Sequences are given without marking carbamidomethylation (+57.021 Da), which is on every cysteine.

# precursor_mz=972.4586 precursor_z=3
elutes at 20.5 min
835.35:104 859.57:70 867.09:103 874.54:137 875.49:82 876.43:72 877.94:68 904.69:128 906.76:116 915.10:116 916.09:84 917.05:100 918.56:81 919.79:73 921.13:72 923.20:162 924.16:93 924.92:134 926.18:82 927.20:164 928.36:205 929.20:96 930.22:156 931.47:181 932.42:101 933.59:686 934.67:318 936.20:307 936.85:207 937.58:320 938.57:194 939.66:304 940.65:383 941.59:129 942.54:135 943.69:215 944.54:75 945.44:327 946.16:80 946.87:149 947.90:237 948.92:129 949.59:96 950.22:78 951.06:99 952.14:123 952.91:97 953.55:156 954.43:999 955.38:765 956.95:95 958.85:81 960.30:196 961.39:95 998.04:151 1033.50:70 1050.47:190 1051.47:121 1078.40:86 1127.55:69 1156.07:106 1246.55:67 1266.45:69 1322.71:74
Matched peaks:
ion	m/z
y8	1078.40
y10	1266.45
y14^2+	835.35
y16^2+	933.59
y17^2+	998.04
y20^2+	1127.55
y21^2+	1156.07
b11	1050.47
b13	1246.55
b25^2+	1322.71
b11 isotope	1051.47
Proposed peptide: SIFSGIGSTAEPVSQSTTSDYQWDVSR(+10)
P(correct): 0.80
Observed mass: 2914.354 Da

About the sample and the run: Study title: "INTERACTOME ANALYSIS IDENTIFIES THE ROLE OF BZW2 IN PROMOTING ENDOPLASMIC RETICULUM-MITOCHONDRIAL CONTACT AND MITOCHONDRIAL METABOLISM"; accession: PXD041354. The sample comes from Homo sapiens. The sample: strain: HEK293; material: cells; genotype: stable BZW2 expression; extract: anti-FLAG immunoprecipitation. The proteins were cleaved with trypsin. Setup: Orbitrap Fusion, CID. Fragment masses are of low resolution, good to about 0.5 m/z.